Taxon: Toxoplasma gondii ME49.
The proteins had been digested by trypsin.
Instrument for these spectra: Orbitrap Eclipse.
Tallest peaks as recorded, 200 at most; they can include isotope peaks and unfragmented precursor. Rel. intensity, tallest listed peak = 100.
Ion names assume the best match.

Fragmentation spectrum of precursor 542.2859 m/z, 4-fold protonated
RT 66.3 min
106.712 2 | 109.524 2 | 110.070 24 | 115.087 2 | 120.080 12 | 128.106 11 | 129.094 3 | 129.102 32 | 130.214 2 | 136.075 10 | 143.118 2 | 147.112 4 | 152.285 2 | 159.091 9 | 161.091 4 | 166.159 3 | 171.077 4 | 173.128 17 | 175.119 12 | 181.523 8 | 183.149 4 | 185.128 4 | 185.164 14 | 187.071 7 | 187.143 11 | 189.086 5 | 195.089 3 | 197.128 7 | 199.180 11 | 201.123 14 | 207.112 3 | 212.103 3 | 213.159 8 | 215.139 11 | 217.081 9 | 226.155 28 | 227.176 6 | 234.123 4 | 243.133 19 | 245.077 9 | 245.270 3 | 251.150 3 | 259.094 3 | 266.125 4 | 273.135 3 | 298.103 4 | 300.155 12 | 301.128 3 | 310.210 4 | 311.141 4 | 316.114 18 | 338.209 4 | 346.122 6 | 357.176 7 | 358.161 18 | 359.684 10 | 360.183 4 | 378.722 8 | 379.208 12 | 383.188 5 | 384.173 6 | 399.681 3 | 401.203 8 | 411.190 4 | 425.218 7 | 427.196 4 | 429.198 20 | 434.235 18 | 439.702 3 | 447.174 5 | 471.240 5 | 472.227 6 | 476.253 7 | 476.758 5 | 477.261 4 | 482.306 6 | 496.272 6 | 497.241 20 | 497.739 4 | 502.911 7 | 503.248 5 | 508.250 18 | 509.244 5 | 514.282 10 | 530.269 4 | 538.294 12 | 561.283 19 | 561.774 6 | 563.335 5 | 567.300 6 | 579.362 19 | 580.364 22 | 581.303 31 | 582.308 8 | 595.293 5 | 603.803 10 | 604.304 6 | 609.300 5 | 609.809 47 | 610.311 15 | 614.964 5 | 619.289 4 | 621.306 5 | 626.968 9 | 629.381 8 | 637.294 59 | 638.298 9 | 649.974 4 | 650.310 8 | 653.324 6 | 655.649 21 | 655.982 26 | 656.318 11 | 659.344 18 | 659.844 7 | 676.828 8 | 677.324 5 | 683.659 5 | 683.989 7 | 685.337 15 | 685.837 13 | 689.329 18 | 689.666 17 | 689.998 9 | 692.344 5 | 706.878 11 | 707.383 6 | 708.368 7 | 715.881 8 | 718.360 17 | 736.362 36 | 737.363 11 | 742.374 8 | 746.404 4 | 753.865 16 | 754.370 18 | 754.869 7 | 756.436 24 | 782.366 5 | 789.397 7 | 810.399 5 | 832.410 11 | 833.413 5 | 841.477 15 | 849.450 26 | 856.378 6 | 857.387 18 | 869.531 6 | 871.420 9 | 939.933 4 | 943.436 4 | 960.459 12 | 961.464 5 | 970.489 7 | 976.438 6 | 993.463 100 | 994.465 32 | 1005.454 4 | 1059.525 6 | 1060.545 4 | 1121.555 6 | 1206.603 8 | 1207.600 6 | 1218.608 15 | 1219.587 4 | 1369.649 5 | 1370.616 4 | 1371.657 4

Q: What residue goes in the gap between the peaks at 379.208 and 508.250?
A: Spacing 129.042 -> glutamate (E), residue mass 129.043.

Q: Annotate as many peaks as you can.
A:
  110.070 imm H
  136.075 imm Y
  173.128 int. LS-CO
  175.119 y1
  185.128 int. AL
  185.164 int. VL-CO
  195.089 b2
  197.128 int. VP
  201.123 int. LS
  212.103 int. PN
  213.159 int. VL
  215.139 int. LE-CO
  217.081 int. ED-CO
  226.155 int. PK
  243.133 int. LE
  245.077 int. ED
  259.094 int. EE
  266.125 b3
  310.210 int. LVP
  358.161 int. EEV
  379.208 b4
  425.218 y3
  439.702 y7-H2O(2+)
  471.240 int. LEEV
  497.241 y8(2+)
  497.739 y8(2+)+i
  508.250 b5
  514.282 b10-H2O(2+)
  538.294 y4
  561.283 y9(2+)
  581.303 b16(3+)
  609.300 a6
  609.809 y10(2+)
  610.311 y10(2+)+i
  619.289 b6-H2O
  637.294 b6
  638.298 b6+i
  653.324 y5
  659.344 y11(2+)
  659.844 y11(2+)+i
  706.878 y12-H2O(2+)
  707.383 y12-H2O(2+)+i
  708.368 a7
  715.881 y12(2+)
  736.362 b7
  737.363 b7+i
  782.366 y6
  849.450 b8
  976.438 y8-NH3
  993.463 y8
  994.465 y8+i
  1121.555 y9
  1218.608 y10

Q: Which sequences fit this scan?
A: HGALEEVLVPKPNEDLSYR (prob. 0.99)

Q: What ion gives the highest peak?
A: The peak at m/z 993.463 is the ion y8, which here means the last 8 residues (PNEDLSYR), charge 1+.

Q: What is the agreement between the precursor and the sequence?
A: Computed m/z 542.2852, giving +1.3 ppm error.

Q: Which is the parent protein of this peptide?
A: Splicing factor U2AF subunit (TGME49_234520, S8ETM1), residues 483 to 501.

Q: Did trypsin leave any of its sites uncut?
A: None.